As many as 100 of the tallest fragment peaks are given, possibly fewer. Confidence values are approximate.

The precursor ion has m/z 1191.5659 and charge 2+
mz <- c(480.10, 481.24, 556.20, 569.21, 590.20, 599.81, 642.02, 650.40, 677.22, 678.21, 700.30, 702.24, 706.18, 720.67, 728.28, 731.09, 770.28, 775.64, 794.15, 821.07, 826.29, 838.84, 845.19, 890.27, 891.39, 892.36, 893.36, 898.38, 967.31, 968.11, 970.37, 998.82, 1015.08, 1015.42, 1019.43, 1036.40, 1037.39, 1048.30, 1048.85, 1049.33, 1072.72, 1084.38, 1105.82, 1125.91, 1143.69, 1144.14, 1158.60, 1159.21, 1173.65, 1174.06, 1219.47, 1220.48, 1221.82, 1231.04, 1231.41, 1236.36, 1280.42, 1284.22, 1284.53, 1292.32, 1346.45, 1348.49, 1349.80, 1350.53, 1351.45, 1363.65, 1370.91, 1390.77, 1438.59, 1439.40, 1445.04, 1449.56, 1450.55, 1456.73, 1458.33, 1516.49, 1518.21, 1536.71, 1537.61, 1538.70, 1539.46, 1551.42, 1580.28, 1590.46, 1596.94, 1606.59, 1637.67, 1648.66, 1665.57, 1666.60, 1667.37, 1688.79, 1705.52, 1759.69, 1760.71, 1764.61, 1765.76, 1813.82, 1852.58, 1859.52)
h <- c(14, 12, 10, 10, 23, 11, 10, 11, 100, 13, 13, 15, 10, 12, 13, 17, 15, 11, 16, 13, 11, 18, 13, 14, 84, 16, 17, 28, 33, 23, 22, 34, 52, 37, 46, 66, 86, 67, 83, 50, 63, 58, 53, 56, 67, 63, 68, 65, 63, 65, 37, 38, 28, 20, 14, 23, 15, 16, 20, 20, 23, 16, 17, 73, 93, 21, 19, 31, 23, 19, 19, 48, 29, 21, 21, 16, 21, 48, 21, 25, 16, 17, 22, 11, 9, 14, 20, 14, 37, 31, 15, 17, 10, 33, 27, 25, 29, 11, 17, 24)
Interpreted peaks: 677.22 y6; 891.39 y8 +DV; 1219.47 y11 +NDV; 1350.53 y12 +M; 1449.56 y13 +V; 1536.71 y14 +S; 1665.57 y15 +E; 1764.61 y16 +V; 1048.85 y19++ +PFS; 1084.38 y20++ +A; 1606.59 b15; 1705.52 b16 +V; 1648.66 y15-NH3; 700.30 b7-NH3; 1015.42 b10-NH3; 590.20 y5 or a6; 678.21 y6 isotope; 892.36 y8 isotope; 1450.55 y13 isotope; 1537.61 y14 isotope; 1666.60 y15 isotope; 1765.76 y16 isotope
Best candidate: TNAPFSVESVMNDVDVSSQLSR
Confidence in the match: 0.99
Modified residues: none
Calculated mass: 2381.1169 Da
Intensity explained: 28%
Bond coverage: 11 of 21
Precursor neutral mass: 2381.117 Da

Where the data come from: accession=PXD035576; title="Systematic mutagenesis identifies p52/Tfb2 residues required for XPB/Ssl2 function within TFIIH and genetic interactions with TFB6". Sample source (organism): Saccharomyces cerevisiae. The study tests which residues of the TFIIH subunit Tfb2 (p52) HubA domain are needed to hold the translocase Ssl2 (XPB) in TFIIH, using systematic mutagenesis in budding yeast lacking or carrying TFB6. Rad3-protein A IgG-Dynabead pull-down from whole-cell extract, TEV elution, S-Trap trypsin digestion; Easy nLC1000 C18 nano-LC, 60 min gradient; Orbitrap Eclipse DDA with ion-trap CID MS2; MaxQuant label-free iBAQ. The sample: material: Rad3-protein A immunoprecipitate (TFIIH) from whole-cell extract; medium: CSM minus leucine; extract: IgG pull-down, TEV elution, trypsin digest. Proteolysis: trypsin. These spectra were measured on Orbitrap Eclipse. MS2 resolution: low (0.5 m/z tolerance).